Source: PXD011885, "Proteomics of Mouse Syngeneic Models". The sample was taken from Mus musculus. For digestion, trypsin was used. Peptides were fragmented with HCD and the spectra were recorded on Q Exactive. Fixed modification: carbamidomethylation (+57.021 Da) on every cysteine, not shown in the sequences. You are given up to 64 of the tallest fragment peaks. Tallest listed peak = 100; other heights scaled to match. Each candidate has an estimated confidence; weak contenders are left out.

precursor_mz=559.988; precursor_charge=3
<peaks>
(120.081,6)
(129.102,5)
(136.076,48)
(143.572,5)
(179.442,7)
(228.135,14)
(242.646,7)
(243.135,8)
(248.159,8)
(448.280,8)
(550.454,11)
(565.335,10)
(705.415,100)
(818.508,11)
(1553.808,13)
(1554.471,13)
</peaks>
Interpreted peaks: [(705.42, "y7"), (136.08, "Y immonium"), (228.14, "int IN"), (818.51, "y8"), (565.34, "b5-H2O"), (448.28, "y4"), (243.14, "b2"), (248.16, "y2"), (129.10, "y1-H2O")]
Match: ELINLNYIGTVSLTK (confidence 0.90)
Mods: none; Bond coverage: 5 of 14; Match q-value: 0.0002; Source protein: Dehydrogenase/reductase SDR family member 7 (Dhrs7, Q9CXR1); Position in protein: 157-171; Order not shown by the fragments: E1-L2, I3-Y7, G9-V11, S12-L13, T14-K15